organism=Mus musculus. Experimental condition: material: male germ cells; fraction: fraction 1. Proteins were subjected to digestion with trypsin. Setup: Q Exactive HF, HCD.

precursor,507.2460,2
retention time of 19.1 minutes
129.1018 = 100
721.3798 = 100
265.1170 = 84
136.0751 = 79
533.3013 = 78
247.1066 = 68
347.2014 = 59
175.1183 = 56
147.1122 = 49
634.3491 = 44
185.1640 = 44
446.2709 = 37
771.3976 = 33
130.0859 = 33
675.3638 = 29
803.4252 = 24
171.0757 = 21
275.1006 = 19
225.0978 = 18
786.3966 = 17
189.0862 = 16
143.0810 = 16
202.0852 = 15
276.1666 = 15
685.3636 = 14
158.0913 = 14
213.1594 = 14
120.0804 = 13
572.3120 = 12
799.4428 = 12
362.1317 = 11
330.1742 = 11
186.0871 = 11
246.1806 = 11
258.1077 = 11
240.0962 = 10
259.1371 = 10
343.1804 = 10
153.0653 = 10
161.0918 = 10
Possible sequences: {"EYSTSVATR": 0.99}
Molecular formula: C42H68N12O17
Theoretical neutral mass: 1012.4825 Da
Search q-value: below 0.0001
Protein match: Cell cycle checkpoint protein RAD17 (Rad17, Q6NXW6)
Protein positions: 491-499
Neutral mass: 1012.477 Da
Order not fixed by the main ion series: E1-Y2
Peak labels: [(721.38, "y7"), (265.12, "a2"), (136.08, "imm Y"), (533.30, "y5"), (347.20, "y3"), (175.12, "y1"), (634.35, "y6"), (446.27, "y4"), (171.08, "int(ST-H2O)"), (275.10, "b2-H2O"), (189.09, "int(ST)"), (276.17, "y2"), (158.09, "y1-NH3"), (362.13, "b3-H2O"), (330.17, "y3-NH3"), (259.14, "y2-NH3"), (161.09, "int(ST-CO)")]